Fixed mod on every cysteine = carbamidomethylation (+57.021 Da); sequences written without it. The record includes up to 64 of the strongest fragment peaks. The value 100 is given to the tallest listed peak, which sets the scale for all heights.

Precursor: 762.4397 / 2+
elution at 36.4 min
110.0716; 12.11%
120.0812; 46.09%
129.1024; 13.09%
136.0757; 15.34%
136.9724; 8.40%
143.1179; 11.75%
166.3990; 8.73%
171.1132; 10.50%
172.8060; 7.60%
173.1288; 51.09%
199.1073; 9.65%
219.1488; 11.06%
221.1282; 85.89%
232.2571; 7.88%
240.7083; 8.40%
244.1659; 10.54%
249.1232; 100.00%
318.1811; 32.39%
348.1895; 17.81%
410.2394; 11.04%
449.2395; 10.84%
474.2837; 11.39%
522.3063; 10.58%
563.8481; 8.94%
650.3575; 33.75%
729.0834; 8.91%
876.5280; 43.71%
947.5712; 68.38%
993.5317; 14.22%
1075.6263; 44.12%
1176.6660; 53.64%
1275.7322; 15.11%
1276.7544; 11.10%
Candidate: TFVTQALIQLYAR
How sure: 90%
Modifications: none | Chemical formula: C71H114N18O19 | Theoretical neutral mass: 1522.8508 Da | Species: Homo sapiens | Stretches of unproven order: T1-F2, L10-R13
Assigned peaks: imm. F 120.0812; imm. Y 136.0757; a2 221.1282; b2 249.1232; b3 348.1895; b4 449.2395; y8^2 474.2837; y4 522.3063; y5 650.3575; y7 876.5280; y8 947.5712; y9 1075.6263; y10 1176.6660; y11 1275.7322

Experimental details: Sample: Homo sapiens. Sample details: run type: fraction series; strain: Hep3B; material: cells; health: hepatocellular carcinoma; method: Q Exactive, data-dependent LC-MS/MS; fraction: fraction 23. Frag. method: HCD.